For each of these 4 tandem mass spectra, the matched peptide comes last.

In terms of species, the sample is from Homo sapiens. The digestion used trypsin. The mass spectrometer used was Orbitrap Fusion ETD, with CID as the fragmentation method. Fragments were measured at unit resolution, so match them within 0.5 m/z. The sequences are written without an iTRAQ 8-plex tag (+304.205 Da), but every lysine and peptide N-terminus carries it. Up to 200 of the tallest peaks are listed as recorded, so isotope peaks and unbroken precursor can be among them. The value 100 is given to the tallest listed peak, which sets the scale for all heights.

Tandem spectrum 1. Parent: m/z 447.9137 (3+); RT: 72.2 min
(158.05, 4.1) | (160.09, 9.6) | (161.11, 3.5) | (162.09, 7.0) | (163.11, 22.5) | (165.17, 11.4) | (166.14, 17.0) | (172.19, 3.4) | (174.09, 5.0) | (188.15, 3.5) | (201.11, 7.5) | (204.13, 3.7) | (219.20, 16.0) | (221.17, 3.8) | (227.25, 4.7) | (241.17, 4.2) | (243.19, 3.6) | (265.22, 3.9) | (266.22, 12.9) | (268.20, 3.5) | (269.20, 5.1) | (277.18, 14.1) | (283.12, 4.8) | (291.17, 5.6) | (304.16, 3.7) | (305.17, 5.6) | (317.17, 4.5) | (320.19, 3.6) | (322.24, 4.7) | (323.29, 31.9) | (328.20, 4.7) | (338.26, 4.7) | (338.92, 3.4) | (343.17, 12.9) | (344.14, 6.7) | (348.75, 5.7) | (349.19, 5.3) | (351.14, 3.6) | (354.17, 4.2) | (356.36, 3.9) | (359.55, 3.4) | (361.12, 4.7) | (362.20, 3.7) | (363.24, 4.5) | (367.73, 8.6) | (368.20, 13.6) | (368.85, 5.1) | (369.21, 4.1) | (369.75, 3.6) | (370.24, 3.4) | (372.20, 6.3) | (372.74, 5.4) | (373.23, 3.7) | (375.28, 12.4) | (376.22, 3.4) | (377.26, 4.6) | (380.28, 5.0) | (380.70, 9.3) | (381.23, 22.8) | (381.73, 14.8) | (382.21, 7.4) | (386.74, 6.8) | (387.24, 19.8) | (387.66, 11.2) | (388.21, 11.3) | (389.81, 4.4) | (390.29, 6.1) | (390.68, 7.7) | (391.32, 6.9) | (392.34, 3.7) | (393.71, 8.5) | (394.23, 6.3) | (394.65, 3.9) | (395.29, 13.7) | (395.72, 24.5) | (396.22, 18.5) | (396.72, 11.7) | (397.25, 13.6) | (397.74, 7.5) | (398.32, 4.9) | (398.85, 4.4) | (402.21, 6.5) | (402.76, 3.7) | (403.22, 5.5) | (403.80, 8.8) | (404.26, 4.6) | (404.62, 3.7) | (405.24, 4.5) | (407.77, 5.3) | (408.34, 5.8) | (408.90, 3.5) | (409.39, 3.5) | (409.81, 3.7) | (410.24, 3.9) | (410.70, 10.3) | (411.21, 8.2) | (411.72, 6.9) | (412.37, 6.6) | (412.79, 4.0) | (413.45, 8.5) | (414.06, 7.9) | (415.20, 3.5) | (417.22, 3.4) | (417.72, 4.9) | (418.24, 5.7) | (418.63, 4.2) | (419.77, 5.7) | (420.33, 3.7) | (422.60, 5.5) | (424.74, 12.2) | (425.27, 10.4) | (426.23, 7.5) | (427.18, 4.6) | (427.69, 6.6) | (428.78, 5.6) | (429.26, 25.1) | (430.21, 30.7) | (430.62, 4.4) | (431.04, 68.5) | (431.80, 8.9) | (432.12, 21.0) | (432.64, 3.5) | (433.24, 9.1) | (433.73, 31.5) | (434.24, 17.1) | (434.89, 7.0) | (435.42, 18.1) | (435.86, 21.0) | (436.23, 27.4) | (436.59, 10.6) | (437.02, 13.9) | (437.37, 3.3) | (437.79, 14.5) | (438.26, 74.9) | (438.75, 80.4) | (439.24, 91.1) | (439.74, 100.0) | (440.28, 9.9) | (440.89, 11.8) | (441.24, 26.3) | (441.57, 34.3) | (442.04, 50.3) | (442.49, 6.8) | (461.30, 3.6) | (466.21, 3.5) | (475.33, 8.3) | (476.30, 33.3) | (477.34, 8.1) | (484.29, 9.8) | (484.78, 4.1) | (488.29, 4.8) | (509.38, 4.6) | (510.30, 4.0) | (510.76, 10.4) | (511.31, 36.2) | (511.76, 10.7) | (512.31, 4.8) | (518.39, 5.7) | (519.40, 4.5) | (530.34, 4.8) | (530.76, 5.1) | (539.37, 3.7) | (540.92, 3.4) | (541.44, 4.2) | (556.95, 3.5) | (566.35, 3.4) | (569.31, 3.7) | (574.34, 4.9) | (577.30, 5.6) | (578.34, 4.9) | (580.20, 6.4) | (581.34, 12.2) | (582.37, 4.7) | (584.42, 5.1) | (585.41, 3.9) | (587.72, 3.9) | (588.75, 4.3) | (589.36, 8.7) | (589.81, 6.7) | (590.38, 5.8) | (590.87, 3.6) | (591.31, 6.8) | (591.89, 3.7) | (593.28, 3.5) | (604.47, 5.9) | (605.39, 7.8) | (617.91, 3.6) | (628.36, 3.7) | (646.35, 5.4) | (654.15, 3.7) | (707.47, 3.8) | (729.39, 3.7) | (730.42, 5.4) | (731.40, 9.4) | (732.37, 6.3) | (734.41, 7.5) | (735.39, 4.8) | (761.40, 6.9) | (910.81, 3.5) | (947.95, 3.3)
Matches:
- YLDGLTAER	0.90
PTMs: only the fixed ones
Measured neutral mass: 1340.719 Da
Residues whose order the peaks leave open: E8-R9
Peak identities:
| m/z | ion |
|---|---|
| 304.16 | y2 |
| 375.28 | y3 |
| 476.30 | y4 |
| 589.36 | y5 |
| 646.35 | y6 |
| 761.40 | y7 |
| 381.23 | y7²⁺ |
| 437.79 | y8²⁺ |
| 581.34 | b2 |
| 433.73 | b5²⁺ |
| 484.29 | b6²⁺ |
| 442.04 | precursor-H2O³⁺ |
| 376.22 | y3 13C |
| 477.34 | y4 13C |
| 582.37 | b2 13C |

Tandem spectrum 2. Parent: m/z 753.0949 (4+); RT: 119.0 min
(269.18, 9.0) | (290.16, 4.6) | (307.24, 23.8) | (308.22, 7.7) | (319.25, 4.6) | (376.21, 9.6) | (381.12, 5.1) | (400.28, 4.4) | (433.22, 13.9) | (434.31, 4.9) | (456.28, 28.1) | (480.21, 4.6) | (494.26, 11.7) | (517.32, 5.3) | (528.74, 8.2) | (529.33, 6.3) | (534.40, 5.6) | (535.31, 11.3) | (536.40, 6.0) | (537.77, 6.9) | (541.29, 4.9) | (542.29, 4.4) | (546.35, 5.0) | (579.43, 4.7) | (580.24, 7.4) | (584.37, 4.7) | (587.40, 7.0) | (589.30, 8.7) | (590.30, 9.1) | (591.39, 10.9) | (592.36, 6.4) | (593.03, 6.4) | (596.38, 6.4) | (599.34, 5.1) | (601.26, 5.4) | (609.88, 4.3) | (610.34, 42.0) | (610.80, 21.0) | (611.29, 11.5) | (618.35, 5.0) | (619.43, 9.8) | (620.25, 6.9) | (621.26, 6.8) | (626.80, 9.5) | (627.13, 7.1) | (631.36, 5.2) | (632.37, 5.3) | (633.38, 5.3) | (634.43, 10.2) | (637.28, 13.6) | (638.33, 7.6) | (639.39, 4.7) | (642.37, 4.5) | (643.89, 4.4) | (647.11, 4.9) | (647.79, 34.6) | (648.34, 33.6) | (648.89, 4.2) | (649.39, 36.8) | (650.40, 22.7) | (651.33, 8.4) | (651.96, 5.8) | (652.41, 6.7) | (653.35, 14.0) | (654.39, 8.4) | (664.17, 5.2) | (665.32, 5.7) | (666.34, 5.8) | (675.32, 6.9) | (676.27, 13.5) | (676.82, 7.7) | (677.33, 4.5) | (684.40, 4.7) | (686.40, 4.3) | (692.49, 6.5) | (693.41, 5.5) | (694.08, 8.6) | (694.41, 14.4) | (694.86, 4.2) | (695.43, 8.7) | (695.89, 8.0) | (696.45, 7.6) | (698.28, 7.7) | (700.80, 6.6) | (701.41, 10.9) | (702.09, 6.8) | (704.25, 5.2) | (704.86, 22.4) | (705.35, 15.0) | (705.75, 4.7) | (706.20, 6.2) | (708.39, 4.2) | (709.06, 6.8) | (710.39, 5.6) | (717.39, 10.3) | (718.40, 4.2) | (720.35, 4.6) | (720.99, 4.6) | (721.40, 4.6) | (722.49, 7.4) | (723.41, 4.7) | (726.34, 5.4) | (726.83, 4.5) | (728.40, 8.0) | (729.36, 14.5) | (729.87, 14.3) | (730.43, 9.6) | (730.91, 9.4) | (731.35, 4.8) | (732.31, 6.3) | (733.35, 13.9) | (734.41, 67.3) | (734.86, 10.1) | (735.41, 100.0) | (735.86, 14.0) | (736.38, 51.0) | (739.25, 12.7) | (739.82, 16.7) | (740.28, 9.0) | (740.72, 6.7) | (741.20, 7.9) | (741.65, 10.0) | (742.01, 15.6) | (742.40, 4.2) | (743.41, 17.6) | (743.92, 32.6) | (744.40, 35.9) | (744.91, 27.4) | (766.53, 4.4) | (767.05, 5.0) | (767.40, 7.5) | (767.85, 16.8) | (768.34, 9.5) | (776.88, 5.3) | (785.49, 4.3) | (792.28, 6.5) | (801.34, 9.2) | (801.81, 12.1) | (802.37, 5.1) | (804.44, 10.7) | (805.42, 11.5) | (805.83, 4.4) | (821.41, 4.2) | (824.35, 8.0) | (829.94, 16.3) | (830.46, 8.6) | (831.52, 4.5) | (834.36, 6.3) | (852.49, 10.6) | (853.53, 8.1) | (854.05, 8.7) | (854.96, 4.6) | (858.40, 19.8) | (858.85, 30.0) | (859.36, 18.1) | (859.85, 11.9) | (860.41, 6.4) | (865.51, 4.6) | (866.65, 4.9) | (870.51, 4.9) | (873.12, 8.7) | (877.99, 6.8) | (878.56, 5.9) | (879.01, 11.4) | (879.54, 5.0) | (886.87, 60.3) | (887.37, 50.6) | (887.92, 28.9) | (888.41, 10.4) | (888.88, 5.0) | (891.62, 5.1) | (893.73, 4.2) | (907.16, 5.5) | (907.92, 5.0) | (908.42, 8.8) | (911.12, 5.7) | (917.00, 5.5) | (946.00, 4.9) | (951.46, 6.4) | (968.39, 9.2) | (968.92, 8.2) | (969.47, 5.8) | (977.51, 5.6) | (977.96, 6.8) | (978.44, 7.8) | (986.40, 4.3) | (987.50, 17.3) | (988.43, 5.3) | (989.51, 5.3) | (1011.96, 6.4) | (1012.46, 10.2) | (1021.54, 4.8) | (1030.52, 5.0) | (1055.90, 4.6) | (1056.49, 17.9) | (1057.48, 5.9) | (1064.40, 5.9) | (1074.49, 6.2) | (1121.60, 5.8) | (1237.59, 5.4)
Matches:
- GGGGSFGYSYGGGSGGGFSASSLGGGFGGGSR	0.90
PTMs: only the fixed ones
Measured neutral mass: 3008.350 Da
Residues whose order the peaks leave open: G1-F6, S14-G15, G17-S21, S22-G24, G29-R32
Peak identities:
| m/z | ion |
|---|---|
| 376.21 | y4 |
| 433.22 | y5 |
| 580.24 | y6 |
| 637.28 | y7 |
| 694.41 | y8 |
| 951.46 | y11 |
| 729.36 | y17²⁺ |
| 801.34 | y19²⁺ |
| 829.94 | y20²⁺ |
| 858.40 | y21²⁺ |
| 886.87 | y22²⁺ |
| 968.39 | y23²⁺ |
| 767.40 | b6 |
| 824.35 | b7 |
| 987.50 | b8 |
| 1074.49 | b9 |
| 1237.59 | b10 |
| 647.79 | b11²⁺ |
| 805.42 | b16²⁺ |
| 733.35 | y9-H2O |
| 1056.49 | b9-H2O |
| 676.27 | y8-H2O or b12²⁺ |
| 434.31 | y5 13C |
| 988.43 | b8 13C |
| 1057.48 | b9-H2O 13C |

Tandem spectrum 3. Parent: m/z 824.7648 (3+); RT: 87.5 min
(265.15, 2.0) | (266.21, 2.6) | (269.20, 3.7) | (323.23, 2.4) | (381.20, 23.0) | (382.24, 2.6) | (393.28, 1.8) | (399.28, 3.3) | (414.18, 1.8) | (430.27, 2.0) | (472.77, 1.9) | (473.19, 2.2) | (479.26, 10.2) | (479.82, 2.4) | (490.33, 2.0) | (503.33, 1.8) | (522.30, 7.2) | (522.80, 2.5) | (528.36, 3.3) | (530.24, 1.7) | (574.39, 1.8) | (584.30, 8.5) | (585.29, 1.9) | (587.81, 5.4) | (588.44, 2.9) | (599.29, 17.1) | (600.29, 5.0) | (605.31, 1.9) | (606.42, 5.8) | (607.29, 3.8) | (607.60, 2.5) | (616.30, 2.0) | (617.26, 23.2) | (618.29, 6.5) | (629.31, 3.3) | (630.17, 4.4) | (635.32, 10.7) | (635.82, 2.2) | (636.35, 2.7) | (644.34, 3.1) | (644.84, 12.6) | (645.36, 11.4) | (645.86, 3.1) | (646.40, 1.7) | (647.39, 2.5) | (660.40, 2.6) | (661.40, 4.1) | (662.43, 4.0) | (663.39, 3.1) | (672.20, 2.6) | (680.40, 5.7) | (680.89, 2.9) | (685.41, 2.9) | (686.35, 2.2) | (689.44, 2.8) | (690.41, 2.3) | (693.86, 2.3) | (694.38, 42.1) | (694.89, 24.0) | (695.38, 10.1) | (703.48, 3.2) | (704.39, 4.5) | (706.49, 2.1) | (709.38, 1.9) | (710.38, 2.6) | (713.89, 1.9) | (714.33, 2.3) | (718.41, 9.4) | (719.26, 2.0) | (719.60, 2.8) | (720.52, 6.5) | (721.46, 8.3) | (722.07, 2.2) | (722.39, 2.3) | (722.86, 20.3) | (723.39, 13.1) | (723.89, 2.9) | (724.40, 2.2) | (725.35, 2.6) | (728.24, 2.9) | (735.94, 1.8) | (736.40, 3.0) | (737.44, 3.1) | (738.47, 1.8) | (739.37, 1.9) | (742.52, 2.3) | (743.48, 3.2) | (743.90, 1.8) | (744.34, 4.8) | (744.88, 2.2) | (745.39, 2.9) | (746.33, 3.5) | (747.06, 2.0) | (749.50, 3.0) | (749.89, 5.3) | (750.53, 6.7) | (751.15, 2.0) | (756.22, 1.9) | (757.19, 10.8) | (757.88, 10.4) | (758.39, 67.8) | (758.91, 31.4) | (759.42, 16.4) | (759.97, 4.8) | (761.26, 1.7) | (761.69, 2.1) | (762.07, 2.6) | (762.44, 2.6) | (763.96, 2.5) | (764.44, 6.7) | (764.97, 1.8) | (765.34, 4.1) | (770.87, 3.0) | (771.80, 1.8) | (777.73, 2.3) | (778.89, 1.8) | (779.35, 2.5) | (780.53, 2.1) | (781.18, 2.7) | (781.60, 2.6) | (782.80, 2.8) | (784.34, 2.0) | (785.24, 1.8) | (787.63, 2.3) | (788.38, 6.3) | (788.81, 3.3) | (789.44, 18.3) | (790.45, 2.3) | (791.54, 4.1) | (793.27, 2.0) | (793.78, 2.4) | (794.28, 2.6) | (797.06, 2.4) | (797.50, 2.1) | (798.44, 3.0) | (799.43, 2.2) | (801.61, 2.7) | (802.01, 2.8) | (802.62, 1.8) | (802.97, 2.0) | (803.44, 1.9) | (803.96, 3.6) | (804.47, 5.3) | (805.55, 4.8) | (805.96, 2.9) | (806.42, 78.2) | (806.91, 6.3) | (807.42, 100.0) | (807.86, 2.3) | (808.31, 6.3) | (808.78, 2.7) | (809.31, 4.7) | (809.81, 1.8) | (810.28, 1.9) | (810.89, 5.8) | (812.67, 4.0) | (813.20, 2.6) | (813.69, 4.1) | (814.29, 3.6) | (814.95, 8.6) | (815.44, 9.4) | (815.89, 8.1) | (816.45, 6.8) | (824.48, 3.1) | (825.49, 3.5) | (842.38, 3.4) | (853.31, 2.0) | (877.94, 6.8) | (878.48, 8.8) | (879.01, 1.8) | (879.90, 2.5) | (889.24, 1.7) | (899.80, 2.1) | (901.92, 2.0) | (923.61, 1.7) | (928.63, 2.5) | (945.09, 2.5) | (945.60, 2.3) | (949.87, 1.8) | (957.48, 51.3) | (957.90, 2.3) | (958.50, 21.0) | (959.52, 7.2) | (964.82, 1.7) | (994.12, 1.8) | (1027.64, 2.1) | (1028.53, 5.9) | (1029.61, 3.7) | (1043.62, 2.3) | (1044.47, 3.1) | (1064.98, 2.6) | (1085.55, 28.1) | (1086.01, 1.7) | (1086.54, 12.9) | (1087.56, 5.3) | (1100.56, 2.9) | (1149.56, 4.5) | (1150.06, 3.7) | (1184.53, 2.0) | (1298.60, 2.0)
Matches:
- SGSHTVAVMNVGAPAAGMNAAVR	0.99
PTMs: only the fixed ones
Measured neutral mass: 2471.273 Da
Residues whose order the peaks leave open: S1-V8, M9-N10, M18-R23
Peak identities:
| m/z | ion |
|---|---|
| 661.40 | y6 |
| 718.41 | y7 |
| 789.44 | y8 |
| 957.48 | y10 |
| 479.26 | y10²⁺ |
| 1028.53 | y11 |
| 1085.55 | y12 |
| 1043.62 | b8 |
| 644.84 | b10²⁺ |
| 694.38 | b11²⁺ |
| 722.86 | b12²⁺ |
| 758.39 | b13²⁺ |
| 807.42 | b14²⁺ |
| 719.26 | y7 13C |
| 790.45 | y8 13C |
| 1029.61 | y11 13C |

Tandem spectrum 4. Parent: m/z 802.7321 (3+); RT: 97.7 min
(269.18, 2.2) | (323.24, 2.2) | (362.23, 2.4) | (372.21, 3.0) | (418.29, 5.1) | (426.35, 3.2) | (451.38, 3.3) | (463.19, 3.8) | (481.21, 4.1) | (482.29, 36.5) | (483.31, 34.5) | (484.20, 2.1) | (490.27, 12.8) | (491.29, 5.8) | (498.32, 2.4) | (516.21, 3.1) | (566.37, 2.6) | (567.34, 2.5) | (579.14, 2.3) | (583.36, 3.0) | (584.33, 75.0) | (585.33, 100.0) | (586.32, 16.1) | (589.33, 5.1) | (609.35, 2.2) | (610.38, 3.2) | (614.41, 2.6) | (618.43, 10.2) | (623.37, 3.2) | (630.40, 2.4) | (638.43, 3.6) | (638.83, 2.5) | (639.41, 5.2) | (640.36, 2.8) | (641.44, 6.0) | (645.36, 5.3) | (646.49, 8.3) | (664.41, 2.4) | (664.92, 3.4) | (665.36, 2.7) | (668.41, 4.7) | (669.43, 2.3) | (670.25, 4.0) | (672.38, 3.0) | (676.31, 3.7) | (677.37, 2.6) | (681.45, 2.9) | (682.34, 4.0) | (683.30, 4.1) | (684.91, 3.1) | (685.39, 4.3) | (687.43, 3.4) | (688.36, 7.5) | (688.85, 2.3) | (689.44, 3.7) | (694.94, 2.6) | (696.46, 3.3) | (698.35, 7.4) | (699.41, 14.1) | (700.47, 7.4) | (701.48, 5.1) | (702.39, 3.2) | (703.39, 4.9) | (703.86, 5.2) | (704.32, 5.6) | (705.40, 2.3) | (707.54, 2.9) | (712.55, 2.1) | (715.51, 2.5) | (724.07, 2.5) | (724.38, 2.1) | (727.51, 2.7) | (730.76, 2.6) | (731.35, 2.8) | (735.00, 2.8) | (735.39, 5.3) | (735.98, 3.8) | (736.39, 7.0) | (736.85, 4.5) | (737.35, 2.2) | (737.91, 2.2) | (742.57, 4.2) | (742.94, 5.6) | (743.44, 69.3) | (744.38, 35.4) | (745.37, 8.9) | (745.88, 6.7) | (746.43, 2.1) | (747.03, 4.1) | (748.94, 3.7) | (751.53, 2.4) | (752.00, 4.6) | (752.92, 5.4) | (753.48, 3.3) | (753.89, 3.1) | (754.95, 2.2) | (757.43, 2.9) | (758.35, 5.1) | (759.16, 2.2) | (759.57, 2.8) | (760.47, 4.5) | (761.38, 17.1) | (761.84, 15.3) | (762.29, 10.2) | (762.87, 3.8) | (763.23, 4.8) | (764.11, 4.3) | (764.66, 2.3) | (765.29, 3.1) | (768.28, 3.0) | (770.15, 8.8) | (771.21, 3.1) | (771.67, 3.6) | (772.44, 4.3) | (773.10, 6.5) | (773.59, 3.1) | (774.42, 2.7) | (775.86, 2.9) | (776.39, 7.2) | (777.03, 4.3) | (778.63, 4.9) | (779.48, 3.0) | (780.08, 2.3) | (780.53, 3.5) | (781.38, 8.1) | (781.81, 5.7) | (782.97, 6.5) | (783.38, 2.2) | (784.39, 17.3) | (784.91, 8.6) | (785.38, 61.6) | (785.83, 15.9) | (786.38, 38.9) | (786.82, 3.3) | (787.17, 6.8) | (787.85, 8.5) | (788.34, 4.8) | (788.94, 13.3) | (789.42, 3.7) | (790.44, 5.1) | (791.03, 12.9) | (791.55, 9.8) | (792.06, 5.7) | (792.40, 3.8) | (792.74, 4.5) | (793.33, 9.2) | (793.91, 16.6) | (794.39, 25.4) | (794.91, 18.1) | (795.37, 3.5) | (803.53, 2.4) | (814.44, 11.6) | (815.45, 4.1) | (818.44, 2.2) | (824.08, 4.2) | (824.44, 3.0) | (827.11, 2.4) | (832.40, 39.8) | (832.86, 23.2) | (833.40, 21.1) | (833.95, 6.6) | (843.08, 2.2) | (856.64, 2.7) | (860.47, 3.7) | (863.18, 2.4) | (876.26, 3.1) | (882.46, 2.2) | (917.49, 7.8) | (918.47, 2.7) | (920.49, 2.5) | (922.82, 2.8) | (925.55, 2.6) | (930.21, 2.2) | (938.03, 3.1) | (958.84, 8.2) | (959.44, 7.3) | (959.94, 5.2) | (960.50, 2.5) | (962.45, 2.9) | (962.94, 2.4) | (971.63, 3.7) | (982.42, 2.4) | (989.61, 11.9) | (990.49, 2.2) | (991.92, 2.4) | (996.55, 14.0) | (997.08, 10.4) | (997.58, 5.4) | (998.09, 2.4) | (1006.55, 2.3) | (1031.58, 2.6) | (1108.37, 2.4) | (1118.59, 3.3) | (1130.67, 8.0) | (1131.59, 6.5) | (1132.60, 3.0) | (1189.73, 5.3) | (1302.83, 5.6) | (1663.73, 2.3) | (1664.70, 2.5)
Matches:
- GQVGGDVNVEM(ox)DAAPGVDLSR	0.99
PTMs: oxidation on M11
Measured neutral mass: 2405.174 Da
Residues whose order the peaks leave open: Q2-G5, E10-D12, P15-R21
Peak identities:
| m/z | ion |
|---|---|
| 743.44 | y7 |
| 814.44 | y8 |
| 794.91 | y15²⁺ |
| 362.23 | b1 |
| 703.39 | b5 |
| 818.44 | b6 |
| 917.49 | b7 |
| 1031.58 | b8 |
| 1130.67 | b9 |
| 761.38 | b12²⁺ |
| 1663.73 | b14 |
| 832.40 | b14²⁺ |
| 785.83 | y15-H2O²⁺ |
| 787.85 | b13-H2O²⁺ |
| 618.43 | a4 |
| 490.27 | y4 or b2 |
| 646.49 | y6 or b4 |
| 958.84 | y19²⁺ or b17²⁺ |
| 744.38 | y7 13C |
| 815.45 | y8 13C |
| 918.47 | b7 13C |
| 1131.59 | b9 13C |
| 1664.70 | b14 13C |